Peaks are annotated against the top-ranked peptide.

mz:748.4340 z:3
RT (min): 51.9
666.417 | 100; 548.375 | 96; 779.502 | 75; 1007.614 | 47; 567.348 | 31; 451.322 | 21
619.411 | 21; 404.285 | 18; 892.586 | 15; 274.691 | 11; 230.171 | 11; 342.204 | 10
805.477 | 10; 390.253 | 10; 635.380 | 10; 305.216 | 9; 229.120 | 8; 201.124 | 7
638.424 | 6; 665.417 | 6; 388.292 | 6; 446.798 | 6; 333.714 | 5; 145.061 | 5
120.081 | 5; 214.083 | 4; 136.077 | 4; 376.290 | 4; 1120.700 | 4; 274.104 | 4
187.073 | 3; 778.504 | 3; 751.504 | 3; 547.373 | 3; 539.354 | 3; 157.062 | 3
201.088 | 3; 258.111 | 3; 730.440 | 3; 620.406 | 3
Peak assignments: b(3) = 666.417, y(2) = 548.375, b(4) = 779.502, b(6) = 1007.614, b(2) = 567.348, y(1) = 451.322, y(3) = 619.411, b(1) = 404.285, b(5) = 892.586, y(2)²⁺ = 274.691, internal IID = 342.204, y(5) = 805.477, cleaved tag = 305.216, internal ID = 229.120, internal LS = 201.124, a(3) = 638.424, internal SG = 145.061, immonium Y = 136.077, a(1) = 376.290, b(7) = 1120.700, internal SGE = 274.104, internal GE = 187.073, a(4) = 751.504, a(2) = 539.354, internal EA = 201.088, internal GEA = 258.111, y(4)-H2O = 730.440
Candidates: {"[+304.2071]-VYVIIDLSGSSGEAPK[+304.2071]": "near certain"}
Mods: a TMTpro tag on the N-terminus and a TMTpro tag on K16 | Theoretical neutral mass: 2242.2706 Da | Matched intensity: 87% | Bonds covered: 11 of 15 | Source protein: Protein kinase C epsilon type (Prkce, P16054) | Protein's organism: Mus musculus | Measured neutral mass: 2242.280 Da | Order not fixed by the main ion series: S8-S11, G12-E13

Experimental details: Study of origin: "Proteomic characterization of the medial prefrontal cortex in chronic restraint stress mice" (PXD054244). Organism: Mus musculus. Sample conditions: material: medial prefrontal cortex. The peptides come from proteins digested with trypsin. MS instrument: Orbitrap Fusion Lumos.